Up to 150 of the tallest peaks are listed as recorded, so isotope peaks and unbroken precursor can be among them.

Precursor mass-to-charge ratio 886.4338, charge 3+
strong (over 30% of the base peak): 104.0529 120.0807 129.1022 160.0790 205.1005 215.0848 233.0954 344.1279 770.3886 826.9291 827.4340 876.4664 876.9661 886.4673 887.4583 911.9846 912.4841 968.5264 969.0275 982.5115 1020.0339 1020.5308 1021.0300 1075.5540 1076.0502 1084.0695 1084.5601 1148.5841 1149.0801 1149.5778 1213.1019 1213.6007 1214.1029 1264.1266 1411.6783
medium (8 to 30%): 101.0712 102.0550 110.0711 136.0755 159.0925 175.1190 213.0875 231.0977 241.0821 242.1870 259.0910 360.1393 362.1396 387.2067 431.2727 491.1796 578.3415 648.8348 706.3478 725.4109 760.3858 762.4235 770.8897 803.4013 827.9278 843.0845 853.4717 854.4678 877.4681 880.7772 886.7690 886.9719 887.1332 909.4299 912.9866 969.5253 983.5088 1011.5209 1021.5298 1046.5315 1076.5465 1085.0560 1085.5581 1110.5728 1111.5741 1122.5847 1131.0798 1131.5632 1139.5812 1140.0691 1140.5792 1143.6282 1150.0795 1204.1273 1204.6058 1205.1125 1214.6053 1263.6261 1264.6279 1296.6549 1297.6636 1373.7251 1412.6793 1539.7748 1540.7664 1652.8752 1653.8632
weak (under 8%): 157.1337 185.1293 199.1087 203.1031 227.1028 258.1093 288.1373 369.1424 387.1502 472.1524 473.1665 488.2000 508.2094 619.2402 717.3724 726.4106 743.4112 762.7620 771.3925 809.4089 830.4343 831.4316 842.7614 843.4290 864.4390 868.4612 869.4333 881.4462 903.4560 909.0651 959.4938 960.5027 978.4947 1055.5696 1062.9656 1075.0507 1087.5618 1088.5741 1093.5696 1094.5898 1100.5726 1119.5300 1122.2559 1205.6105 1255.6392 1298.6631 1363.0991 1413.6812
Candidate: MTEEQCLAVLKDWQEQFFQKR
How sure: high
PTMs: none; Formula: C118H181N31O35S2; Calculated mass: 2656.2778 Da; Mass error: +0.7 ppm; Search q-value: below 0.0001; Organism: Akkermansia muciniphila
Assigned peaks: y1+ at 175.1190; y3+ at 431.2727; y4+ at 578.3415; y5+ at 725.4109; y6+ at 853.4717; y7+ at 982.5115; y8+ at 1110.5728; y9+ at 1296.6549; y9++ at 648.8348; y10+ at 1411.6783; y10++ at 706.3478; y11+ at 1539.7748; y11++ at 770.3886; y12++ at 826.9291; y13++ at 876.4664; y14++ at 911.9846; y15++ at 968.5264; y16++ at 1020.0339; y17++ at 1084.0695; y18++ at 1148.5841; y19++ at 1213.1019; y20++ at 1263.6261; b2+ at 233.0954; b3+ at 362.1396; b4+ at 491.1796; b5+ at 619.2402; y16-NH3++ at 1011.5209; y17-H2O++ at 1075.0507; y17-NH3++ at 1075.5540; y18-H2O++ at 1139.5812; y18-NH3++ at 1140.0691; b2-H2O+ at 215.0848; b3-H2O+ at 344.1279; b4-H2O+ at 473.1665; a2+ at 205.1005; int LA-CO at 157.1337; int LA at 185.1293; int TE-CO at 203.1031; int TE-H2O at 213.0875; int TE at 231.0977; int EE-H2O at 241.0821; int LK at 242.1870; int EQ at 258.1093; int EE at 259.0910; int CLA at 288.1373; int TEE at 360.1393; int EEQ-H2O at 369.1424; int EEQ at 387.1502; int CLAV at 387.2067; int TEEQ at 488.2000; imm(Q) at 101.0712; imm(E) at 102.0550; imm(M) at 104.0529; imm(F) at 120.0807; imm(W) at 159.0925; y5+ 13C at 726.4106; y11++ 13C at 770.8897; y11++ 13C2 at 771.3925; y12++ 13C at 827.4340; y6+ 13C at 854.4678; y13++ 13C at 876.9661; y13++ 13C2 at 877.4681; y14++ 13C at 912.4841; y14++ 13C2 at 912.9866; y15++ 13C at 969.0275; y15++ 13C2 at 969.5253; y7+ 13C at 983.5088; y16++ 13C at 1020.5308; y16++ 13C2 at 1021.0300; y16++ 13C3 at 1021.5298; y17-NH3++ 13C at 1076.0502; y17-NH3++ 13C2 at 1076.5465; y8+ 13C at 1111.5741; y18-NH3++ 13C at 1140.5792; y18++ 13C at 1149.0801; y18++ 13C2 at 1149.5778; y18++ 13C3 at 1150.0795; y19++ 13C at 1213.6007; y19++ 13C2 at 1214.1029; y19++ 13C3 at 1214.6053; y20++ 13C at 1264.1266; y20++ 13C2 at 1264.6279; y9+ 13C at 1297.6636; y9+ 13C2 at 1298.6631; y10+ 13C at 1412.6793; y10+ 13C2 at 1413.6812; y11+ 13C at 1540.7664

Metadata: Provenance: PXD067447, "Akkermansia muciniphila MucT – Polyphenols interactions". Organism: Akkermansia muciniphila ATCC BAA-835. Conditions of this sample: strain: MucT (ATCC BAA-835); material: cells; medium: basal medium; treatment: vehicle control; time: 12 h. Proteolytic enzyme: trypsin. Instrument: Orbitrap Exploris 480; fragmentation: HCD.